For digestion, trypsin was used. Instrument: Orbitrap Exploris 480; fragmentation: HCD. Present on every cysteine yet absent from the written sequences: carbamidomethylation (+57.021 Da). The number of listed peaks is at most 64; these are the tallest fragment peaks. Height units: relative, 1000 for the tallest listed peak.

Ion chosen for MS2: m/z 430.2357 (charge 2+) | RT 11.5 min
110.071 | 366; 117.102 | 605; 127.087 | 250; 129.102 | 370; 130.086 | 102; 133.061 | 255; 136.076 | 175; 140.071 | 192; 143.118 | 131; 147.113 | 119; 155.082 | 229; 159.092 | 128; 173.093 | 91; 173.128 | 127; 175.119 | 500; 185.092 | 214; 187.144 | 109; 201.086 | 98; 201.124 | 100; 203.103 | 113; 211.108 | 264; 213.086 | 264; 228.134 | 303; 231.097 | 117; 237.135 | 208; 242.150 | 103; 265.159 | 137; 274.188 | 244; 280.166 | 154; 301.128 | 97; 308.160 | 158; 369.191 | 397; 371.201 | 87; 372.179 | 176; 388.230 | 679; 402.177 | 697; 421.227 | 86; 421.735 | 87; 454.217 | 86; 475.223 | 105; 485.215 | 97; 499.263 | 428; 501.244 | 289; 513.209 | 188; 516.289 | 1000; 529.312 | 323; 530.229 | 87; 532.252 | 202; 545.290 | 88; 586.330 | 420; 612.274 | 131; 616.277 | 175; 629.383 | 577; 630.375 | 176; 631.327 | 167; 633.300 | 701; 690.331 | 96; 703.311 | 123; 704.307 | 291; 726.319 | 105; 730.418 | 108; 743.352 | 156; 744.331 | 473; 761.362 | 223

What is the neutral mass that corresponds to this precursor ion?
In daltons, 858.457, from (m/z − 1.00728) × 2.

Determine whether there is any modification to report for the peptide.
No modification to report.

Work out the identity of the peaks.
y1 at 175.119; y2 at 274.188; y3 at 388.230; y4 at 516.289; y6 at 730.418; b2 at 231.097; y3-NH3 at 371.201; y4-NH3 at 499.263; b2-H2O at 213.086; a2 at 203.103; precursor-H2O++ at 421.227

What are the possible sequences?
#1 ETLQNVR, 0.99

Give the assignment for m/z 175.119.
Ion: y1. m/z: 175.119. Corresponds to the last residue (R), charge 1+.